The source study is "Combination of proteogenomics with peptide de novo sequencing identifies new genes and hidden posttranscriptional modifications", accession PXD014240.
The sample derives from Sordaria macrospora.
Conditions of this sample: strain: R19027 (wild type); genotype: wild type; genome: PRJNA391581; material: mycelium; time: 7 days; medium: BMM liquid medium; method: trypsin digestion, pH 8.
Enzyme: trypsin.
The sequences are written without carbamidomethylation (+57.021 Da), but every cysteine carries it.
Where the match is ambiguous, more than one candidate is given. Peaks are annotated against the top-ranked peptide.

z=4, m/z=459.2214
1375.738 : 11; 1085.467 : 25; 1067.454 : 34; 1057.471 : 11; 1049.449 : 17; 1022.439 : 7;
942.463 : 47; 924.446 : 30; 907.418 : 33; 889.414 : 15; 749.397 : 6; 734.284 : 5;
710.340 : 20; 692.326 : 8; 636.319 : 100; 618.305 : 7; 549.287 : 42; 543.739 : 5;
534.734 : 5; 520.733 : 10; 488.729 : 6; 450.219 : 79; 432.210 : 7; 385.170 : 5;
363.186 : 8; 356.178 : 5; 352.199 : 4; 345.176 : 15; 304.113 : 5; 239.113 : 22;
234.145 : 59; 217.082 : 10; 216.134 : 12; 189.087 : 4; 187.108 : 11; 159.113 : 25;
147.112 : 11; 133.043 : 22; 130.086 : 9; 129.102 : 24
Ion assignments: 147.112 y1 +K, 234.145 y2 +S, 363.186 y3 +E, 450.219 y4 +S, 549.287 y5 +V, 636.319 y6 +S, 749.397 y7 +I, 239.113 b2 +HT, 352.199 b3 +L, 710.340 b6 +KDN(deam), 1085.467 b10, 129.102 y1-H2O, 130.086 y1-NH3, 216.134 y2-H2O, 345.176 y3-H2O, 432.210 y4-H2O, 618.305 y6-H2O, 907.418 b9-H2O, 1067.454 b10-H2O, 1057.471 a10, 159.113 int SV-CO, 187.108 int SV, 189.087 int SE-CO, 217.082 int SE, 304.113 int SES, 133.043 immonium C(cam)
Suggested sequence: HTLKDN(deam)GGTCISVSESK
Estimated confidence: fairly confident, 95%
Modifications: deamidation on N6 | Calculated monoisotopic mass: 1832.8574 Da | Precursor error: -0.5 ppm | Bonds covered: 10 of 16 | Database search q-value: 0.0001 | From protein: Pyrroloquinoline quinone-dependent pyranose dehydrogenase beta-propeller domain-containing protein (SMACR_09305, A0A8S8ZWW0) | Location: 76-92 | Protein's organism: Sordaria macrospora | Order not fixed by the main ion series: H1-T2, K4-N6, G7-C10